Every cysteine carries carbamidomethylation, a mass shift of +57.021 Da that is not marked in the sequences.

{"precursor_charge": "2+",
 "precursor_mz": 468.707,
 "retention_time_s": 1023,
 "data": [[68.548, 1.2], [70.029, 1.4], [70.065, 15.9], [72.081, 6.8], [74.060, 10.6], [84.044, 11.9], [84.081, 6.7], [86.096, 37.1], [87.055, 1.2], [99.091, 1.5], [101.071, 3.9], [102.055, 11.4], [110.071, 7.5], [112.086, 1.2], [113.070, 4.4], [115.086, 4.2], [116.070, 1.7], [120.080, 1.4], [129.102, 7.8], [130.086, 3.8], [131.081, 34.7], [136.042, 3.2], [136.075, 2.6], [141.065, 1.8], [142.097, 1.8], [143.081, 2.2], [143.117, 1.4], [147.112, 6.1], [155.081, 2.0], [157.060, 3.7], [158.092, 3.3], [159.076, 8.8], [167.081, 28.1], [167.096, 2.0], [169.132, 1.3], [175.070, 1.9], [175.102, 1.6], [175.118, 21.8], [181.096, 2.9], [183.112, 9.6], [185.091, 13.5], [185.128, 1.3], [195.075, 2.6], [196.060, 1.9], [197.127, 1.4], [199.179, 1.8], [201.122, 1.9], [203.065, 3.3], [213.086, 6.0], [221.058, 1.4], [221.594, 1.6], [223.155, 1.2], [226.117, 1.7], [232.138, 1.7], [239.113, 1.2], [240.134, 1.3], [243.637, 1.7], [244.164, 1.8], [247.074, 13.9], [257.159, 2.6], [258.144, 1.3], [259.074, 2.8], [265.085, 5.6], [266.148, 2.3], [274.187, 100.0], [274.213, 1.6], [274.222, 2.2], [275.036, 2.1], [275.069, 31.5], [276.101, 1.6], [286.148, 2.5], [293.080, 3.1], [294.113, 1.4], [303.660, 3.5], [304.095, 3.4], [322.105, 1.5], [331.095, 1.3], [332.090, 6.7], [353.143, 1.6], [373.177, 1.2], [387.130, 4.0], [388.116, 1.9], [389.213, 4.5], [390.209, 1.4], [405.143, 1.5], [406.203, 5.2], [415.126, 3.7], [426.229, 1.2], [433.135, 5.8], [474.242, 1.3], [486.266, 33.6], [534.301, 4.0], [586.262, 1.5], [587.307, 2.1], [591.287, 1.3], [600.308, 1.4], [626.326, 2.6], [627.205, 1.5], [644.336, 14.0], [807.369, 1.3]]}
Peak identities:
ion	m/z
immonium P	70.065
immonium V	72.081
immonium T	74.060
immonium E-H2O	84.044
a1	102.055
immonium R-NH3	112.086
internal GT-CO	131.081
internal GT-H2O	141.065
y1-NH3	158.092
internal GT	159.076
y1	175.118
internal PD-CO	185.091
internal PD	213.086
internal M[+31.9898]G	221.058
y4++	243.637
y2-NH3	257.159
a2	265.085
y2	274.187
b2-H2O	275.069
b2	293.080
a3	322.105
b3-H2O	332.090
y3	389.213
b4-H2O	433.135
y4	486.266
y6-H2O	626.326
y6	644.336
y7	807.369
Suggested sequence: EM[+31.9898]GTPDVR
Confidence in the match: fairly high
Modified residues: dioxidation on M2
Theoretical neutral mass: 935.4018 Da
Bonds covered: 6 of 7
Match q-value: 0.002
Protein: Large ribosomal subunit protein eL31 (RPL31, P62899)
Species: Homo sapiens
Observed mass: 935.399 Da
Stretches of unproven order: G3-T4

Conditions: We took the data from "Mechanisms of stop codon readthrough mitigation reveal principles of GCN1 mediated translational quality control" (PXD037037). The study's record names Caenorhabditis elegans and Homo sapiens. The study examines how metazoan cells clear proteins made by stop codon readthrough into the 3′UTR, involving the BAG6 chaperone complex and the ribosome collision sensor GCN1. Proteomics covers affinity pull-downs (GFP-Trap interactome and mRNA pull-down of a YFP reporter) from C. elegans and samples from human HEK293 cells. Enzyme: trypsin. Mass spectrometer Q Exactive HF, fragmentation HCD.